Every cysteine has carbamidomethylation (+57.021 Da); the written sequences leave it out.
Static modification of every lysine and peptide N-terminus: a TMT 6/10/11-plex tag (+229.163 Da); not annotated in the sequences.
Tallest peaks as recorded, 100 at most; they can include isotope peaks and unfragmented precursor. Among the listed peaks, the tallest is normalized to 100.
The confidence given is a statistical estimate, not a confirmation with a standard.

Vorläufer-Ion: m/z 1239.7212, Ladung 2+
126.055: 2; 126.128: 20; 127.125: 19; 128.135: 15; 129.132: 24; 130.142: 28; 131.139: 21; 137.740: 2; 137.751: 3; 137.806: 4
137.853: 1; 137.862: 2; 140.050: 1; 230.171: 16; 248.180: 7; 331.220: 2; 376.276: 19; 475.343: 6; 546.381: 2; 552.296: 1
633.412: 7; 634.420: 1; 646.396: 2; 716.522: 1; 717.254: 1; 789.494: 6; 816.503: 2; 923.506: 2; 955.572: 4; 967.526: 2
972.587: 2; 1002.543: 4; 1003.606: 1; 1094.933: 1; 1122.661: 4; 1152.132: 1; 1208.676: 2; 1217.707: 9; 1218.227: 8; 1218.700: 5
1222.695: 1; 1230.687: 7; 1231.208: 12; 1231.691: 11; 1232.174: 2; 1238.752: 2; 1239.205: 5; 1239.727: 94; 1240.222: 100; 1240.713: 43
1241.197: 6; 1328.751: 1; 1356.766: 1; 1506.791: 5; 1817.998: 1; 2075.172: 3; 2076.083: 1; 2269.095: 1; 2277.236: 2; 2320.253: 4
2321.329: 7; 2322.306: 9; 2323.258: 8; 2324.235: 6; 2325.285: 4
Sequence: TTLTGLRPGTEYGIGVSAVK
Match probability: 0.99
PTMs: only the fixed ones
Elemental formula: C105[13C]8H190N26[15N]2O33
Error: +0.8 ppm
Explained intensity: 37%
Bonds covered: 10 of 19
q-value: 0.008
Taxon: Homo sapiens
Precursor neutral mass: 2477.428 Da
Residues whose order the peaks leave open: T2-T4, G5-L6, P8-E11, Y12-I14, G15-V16
Peak labels:
- 126.128: reporter ion
- 127.125: reporter ion
- 128.135: reporter ion
- 129.132: reporter ion
- 130.142: reporter ion
- 131.139: reporter ion
- 230.171: whole tag
- 331.220: b1
- 376.276: y1
- 475.343: y2
- 546.381: y3
- 633.412: y4
- 634.420: y4 iso1
- 646.396: b4
- 789.494: y6
- 816.503: b6
- 923.506: b16++
- 955.572: b7-NH3
- 972.587: b7
- 1002.543: b18++
- 1122.661: y9
- 1231.208: p-NH3++
- 1356.766: b11

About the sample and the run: Sample: Homo sapiens. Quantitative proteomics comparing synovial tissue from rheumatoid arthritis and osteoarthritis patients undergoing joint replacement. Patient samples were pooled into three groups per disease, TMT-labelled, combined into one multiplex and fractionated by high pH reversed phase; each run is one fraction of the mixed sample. Sample details: run type: fraction series; material: synovial tissue; mixed groups: rheumatoid arthritis pools and osteoarthritis pools; extract: high pH reversed-phase peptide fraction. The peptides come from proteins digested with trypsin. Instrument: Q Exactive, HCD.